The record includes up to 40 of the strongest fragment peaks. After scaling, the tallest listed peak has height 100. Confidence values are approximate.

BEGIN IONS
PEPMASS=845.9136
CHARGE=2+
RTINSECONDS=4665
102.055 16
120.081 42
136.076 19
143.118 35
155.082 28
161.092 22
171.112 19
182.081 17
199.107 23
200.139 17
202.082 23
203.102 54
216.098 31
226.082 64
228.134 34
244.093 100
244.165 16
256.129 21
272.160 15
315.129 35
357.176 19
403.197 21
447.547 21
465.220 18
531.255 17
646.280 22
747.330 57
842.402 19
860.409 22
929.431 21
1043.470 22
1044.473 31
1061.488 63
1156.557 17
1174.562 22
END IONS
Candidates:
1) TPGFTGADLSNLLNEAA - 0.90
PTMs: none | Calculated monoisotopic mass: 1689.8210 Da | Precursor error: -4.9 ppm | Protein: ATP-dependent zinc metalloprotease FtsH (ftsH, Q31RJ0) | Residues: 359-375 | Organism: Synechococcus elongatus | Cleavage: one end was not made by the enzyme | Residues the ladder does not order: T1-P2, T5-D8, S10-N11, L13-E15
Interpreted peaks:
102.055: imm E
120.081: imm F
155.082: internal PG
161.092: y2
171.112: a2
199.107: b2
202.082: internal SN
216.098: internal NE-28
226.082: internal NE-18
228.134: a3
244.093: internal NE
256.129: b3
315.129: internal NEA
357.176: internal LNE
403.197: b4
531.255: internal PGFTGA
747.330: b8
842.402: b9-18
860.409: b9
929.431: b10-18
1043.470: b11-18
1061.488: b11
1156.557: b12-18
1174.562: b12

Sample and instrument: The specimen is from Synechococcus elongatus PCC 7942 = FACHB-805. Experimental condition: strain: PCC 7942; material: isolated thylakoid membranes; genotype: wild type; medium: BG11; treatment: growth light (40 µmol photons m-2 s-1); time: 14 days. The peptides result from digestion with trypsin. Mass spectrometer: Q Exactive.